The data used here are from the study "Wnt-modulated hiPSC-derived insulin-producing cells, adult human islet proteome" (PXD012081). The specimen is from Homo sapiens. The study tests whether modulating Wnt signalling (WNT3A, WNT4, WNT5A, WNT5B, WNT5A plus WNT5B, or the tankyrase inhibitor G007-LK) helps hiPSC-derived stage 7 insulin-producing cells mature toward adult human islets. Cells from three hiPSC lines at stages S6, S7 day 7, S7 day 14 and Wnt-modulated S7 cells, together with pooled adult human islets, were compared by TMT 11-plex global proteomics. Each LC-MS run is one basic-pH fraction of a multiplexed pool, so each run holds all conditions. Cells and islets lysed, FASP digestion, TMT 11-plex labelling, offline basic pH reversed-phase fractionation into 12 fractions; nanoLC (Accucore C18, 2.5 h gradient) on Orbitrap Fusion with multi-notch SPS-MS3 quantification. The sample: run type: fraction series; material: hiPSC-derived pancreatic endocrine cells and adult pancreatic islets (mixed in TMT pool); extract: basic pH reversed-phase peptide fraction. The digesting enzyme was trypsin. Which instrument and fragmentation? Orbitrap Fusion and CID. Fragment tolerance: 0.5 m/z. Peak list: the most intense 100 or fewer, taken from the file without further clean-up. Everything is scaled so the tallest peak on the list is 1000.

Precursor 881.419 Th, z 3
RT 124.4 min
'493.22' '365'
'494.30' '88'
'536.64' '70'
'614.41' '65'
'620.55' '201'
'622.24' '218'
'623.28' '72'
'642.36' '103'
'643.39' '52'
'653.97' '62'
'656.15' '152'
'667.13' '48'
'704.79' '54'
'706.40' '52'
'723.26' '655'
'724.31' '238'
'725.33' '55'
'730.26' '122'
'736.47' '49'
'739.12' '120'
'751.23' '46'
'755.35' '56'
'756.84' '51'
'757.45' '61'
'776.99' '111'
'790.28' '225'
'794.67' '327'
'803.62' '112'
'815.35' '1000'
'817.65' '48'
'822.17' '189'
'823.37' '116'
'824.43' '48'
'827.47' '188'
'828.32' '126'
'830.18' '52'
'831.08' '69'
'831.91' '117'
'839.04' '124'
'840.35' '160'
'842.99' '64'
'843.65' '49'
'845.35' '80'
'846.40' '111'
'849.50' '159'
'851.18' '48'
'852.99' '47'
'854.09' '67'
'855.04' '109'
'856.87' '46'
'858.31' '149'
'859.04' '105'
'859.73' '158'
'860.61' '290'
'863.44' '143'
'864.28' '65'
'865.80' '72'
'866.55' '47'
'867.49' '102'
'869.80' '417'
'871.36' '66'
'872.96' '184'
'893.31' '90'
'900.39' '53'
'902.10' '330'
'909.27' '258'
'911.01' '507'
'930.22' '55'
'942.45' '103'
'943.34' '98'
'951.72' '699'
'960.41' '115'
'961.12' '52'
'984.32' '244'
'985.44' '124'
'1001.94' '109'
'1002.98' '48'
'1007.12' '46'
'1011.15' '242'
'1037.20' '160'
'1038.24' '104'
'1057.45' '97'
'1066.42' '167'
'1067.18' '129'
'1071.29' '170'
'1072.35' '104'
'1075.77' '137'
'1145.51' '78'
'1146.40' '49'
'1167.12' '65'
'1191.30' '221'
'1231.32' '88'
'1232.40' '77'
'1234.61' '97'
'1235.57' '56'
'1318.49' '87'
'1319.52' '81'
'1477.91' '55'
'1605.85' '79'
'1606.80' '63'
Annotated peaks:
951.72 → b15-H2O(2+)
723.26 → y6
911.01 → b14(2+)
493.22 → y4
902.10 → b14-H2O(2+)
909.27 → y8
984.32 → b6
1011.15 → b16(2+)
724.31 → y6+i
1191.30 → b19(2+)
622.24 → y5
822.17 → y7
1071.29 → b7
1066.42 → b17-H2O(2+)
1037.20 → y9
858.31 → b13-H2O(2+)
1075.77 → b17(2+)
985.44 → b6+i
739.12 → b11(2+) or b4-H2O
960.41 → b15(2+)
803.62 → b12(2+)
1001.94 → b16-H2O(2+)
1072.35 → b7+i
1038.24 → y9+i
642.36 → b3
867.49 → b13(2+)
1057.45 → y19(2+)
1234.61 → b20(2+)
494.30 → y4+i
1231.32 → b8
1318.49 → b9
1319.52 → b9+i
1232.40 → b8+i
623.28 → y5+i
871.36 → b5
614.41 → a3
757.45 → b4
643.39 → b3+i
706.40 → y13(2+)
Peptide matches:
#1 (tmt)-IWLDNLSC(cam)SGTEQSVTEC(cam)ASR (99%)
Formula: C106[13C]4H177N30[15N]O40S2 | Monoisotopic mass: 2641.2315 Da | Matched intensity: 50% | Bonds covered: 16 of 20 | Protein match: Lysyl oxidase homolog 3 (LOXL3, P58215) | Protein positions: 107-127 | Residues whose order the peaks leave open: I1-W2, G10-E12, C18-A19